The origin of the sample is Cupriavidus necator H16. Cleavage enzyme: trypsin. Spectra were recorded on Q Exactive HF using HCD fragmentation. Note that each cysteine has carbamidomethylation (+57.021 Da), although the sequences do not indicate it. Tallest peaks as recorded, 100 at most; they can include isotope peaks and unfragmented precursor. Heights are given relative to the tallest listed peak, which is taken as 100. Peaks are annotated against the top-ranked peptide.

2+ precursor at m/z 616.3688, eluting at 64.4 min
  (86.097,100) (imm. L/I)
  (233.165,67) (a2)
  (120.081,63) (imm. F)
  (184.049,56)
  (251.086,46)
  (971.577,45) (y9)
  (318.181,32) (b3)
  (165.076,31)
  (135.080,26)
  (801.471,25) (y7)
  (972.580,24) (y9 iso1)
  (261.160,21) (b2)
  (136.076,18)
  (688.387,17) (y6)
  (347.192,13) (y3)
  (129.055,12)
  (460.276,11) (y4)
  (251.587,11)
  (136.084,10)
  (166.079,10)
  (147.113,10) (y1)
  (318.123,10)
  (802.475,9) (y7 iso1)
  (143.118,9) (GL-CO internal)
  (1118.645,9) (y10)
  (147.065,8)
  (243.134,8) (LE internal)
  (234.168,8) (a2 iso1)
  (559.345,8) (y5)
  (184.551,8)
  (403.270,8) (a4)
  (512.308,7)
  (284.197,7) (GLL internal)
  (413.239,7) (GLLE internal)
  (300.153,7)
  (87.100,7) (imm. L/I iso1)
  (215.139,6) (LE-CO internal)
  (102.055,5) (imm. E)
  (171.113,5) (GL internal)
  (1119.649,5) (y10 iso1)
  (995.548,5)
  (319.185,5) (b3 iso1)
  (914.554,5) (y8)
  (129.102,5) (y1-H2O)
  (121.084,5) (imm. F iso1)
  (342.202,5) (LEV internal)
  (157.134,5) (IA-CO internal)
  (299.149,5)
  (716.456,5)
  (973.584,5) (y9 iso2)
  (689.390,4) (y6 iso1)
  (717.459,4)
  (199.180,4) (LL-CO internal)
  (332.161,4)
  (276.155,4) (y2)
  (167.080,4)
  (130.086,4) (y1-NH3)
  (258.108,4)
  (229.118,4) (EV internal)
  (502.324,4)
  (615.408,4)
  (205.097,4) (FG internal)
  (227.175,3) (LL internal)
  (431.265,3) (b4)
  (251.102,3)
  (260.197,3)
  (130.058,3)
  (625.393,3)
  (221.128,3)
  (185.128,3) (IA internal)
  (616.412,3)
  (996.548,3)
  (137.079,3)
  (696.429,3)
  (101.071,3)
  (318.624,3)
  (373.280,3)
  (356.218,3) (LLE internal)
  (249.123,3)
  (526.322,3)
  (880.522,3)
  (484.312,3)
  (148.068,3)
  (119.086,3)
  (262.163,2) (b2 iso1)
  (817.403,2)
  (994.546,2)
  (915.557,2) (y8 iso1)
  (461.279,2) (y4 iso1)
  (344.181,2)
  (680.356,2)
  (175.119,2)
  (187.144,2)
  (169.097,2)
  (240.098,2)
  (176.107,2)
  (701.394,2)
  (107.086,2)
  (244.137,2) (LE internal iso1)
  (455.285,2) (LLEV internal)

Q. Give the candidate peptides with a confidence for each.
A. LFGLLEVIAEK - 0.99

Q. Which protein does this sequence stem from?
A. IclR family transcriptional regulator (H16_B1889, Q0K003), residues 22 to 32.

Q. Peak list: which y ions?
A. y1, y2, y3, y4, y5, y6, y7, y8, y9 and y10.

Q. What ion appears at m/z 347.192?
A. Peak at m/z 347.192, assigned y3: the last 3 residues (AEK), charge 1+.

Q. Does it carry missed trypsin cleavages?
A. No missed sites.